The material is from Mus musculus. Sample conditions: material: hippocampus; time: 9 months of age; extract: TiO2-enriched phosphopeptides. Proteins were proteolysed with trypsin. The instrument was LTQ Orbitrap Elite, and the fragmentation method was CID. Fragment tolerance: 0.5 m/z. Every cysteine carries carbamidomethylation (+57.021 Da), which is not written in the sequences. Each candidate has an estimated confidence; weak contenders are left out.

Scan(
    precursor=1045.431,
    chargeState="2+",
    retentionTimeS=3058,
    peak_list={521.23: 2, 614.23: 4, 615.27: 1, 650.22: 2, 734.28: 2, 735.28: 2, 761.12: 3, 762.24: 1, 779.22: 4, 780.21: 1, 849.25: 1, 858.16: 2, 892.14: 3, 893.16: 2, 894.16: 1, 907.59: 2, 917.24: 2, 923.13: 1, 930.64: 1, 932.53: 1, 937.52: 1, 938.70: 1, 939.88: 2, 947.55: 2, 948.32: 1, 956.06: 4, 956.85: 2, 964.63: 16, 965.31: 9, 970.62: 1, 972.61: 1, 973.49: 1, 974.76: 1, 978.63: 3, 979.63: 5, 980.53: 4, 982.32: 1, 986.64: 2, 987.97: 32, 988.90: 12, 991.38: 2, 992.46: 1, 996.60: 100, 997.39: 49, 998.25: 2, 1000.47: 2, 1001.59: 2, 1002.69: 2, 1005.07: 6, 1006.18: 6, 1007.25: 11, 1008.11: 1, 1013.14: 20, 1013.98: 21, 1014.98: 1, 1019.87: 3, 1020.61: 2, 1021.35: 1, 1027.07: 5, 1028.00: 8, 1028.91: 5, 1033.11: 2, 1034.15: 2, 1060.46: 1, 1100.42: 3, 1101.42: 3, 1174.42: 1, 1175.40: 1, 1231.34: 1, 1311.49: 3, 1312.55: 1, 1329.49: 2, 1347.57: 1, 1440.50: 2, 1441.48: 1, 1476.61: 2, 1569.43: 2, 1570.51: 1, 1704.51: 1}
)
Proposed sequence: NRDVEM[+15.9949]GNS[+79.9663]VIEENEMK
How sure: confident, 99%
Chemical formula: C79H133N24O36PS2 | Theoretical neutral mass: 2088.8493 Da | Share of listed intensity explained: 38% | Bonds covered: 5 of 16 | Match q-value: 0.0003 | Protein match: Excitatory amino acid transporter 1 (Slc1a3, P56564) | Location: 504-520 | Taxon: Mus musculus | Precursor neutral mass: 2088.847 Da
Fragment annotation:
y4 521.23
b5 614.23
b5 isotope 615.27
y6 779.22
y6 isotope 780.21
y7 892.14
y7 isotope 893.16
y16^2 987.97
precursor-H3PO4^2 996.60
b9-H3PO4 1001.59
b9-H3PO4 isotope 1002.69
y9-H3PO4 1060.46
b10-H3PO4 1100.42
b10-H3PO4 isotope 1101.42